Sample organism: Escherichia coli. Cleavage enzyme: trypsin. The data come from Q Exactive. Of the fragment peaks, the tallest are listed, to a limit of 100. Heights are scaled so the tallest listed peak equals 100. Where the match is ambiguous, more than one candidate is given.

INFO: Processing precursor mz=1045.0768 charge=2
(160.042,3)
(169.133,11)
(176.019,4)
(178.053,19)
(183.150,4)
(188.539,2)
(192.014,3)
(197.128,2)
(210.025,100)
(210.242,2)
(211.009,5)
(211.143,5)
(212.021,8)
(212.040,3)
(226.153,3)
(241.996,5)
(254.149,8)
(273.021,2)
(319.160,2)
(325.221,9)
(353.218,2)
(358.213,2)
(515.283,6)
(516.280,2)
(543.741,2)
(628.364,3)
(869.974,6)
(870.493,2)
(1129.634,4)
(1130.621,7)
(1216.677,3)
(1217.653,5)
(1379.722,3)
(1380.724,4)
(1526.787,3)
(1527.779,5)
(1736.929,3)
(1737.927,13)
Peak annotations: 319.160: y3; 515.283: y5; 628.364: y6; 1129.634: y10; 1379.722: y12; 1526.787: y13; 1736.929: y15; 254.149: b3; 353.218: b4; 226.153: a3; 325.221: a4; 1380.724: y12 13C
Best candidate: VGPVPIFYSPYLQLPVGDK
Estimated confidence: highly likely
Mods: none; Formula: C102H153N21O26; Calculated monoisotopic mass: 2088.1296 Da; Backbone bonds with an ion: 8 of 18; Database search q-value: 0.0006; From protein: LPS-assembly protein LptD (lptD, P31554); Residues: 205-223; Observed mass: 2088.139 Da; Order not shown by the fragments: V1-P3, P5-I6, Y8-S9, P10-Q13, P15-V16, G17-K19